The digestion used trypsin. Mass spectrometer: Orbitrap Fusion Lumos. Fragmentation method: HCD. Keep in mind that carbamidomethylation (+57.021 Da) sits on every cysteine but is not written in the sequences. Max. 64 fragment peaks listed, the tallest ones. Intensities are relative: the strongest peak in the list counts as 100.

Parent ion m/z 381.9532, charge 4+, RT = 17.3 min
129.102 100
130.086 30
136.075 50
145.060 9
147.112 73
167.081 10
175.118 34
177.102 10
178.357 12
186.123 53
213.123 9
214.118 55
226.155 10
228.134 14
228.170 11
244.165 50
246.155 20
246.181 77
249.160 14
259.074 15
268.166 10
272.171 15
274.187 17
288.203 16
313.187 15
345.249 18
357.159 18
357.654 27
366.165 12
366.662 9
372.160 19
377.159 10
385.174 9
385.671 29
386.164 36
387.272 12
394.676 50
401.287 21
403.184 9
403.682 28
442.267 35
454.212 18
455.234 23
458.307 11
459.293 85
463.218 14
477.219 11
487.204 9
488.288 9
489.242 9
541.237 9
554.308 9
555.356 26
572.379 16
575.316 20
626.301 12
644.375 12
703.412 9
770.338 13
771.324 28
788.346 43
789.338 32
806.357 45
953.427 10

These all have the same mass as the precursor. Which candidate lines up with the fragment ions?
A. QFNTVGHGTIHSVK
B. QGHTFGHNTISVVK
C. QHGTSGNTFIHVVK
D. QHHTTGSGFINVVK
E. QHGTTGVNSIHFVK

Option D. b and y ions matched: 2 for A, 3 for B, 3 for C, 10 for D and 2 for E.

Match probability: 99%
Peaks accounted for: y1-H2O 129.102, y1-NH3 130.086, internal-GS 145.060, y1 147.112, internal-NV-CO 186.123, internal-NV 214.118, internal-IN 228.134, y2-H2O 228.170, y2 246.181, internal-NVV 313.187, y3 345.249, b7-H2O²⁺ 366.165, b7-NH3²⁺ 366.662, b3-H2O 385.174, b3-NH3 386.164, b8-H2O²⁺ 394.676, b3 403.184, b8²⁺ 403.682, y4-NH3 442.267, y4 459.293, b9²⁺ 477.219, b4-NH3 487.204, y5-NH3 555.356, y5 572.379, b8-H2O 788.346, b8-NH3 789.338, b8 806.357, b9 953.427